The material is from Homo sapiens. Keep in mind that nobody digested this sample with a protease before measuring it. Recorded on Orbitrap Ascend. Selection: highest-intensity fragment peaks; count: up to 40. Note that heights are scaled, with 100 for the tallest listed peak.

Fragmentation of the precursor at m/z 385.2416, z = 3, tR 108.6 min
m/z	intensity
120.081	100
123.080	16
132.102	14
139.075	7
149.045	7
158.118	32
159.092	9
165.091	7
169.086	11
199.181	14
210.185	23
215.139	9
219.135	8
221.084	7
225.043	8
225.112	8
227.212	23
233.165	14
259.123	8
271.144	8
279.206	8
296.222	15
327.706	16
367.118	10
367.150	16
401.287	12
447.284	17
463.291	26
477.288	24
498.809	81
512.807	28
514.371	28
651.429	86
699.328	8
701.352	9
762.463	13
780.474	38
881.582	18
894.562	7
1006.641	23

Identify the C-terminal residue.
Leucine or isoleucine [L/I].

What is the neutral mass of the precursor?
The m/z less the proton mass (1.00728), all multiplied by 3, is 1152.703 Da.

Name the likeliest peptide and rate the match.
FLLEHIRIL, high, 99%

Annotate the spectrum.
immonium F (120.08), y_1 (132.10), a_2 (233.17), y_3 (401.29), y_7(2+) (447.28), y_4 (514.37), y_5 (651.43), y_6-H2O (762.46), y_6 (780.47), y_8 (1006.64)

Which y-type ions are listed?
y1, y3, y4, y5, y6, y7 and y8.

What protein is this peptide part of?
Nischarin (NISCH, Q9Y2I1), residues 700 to 708.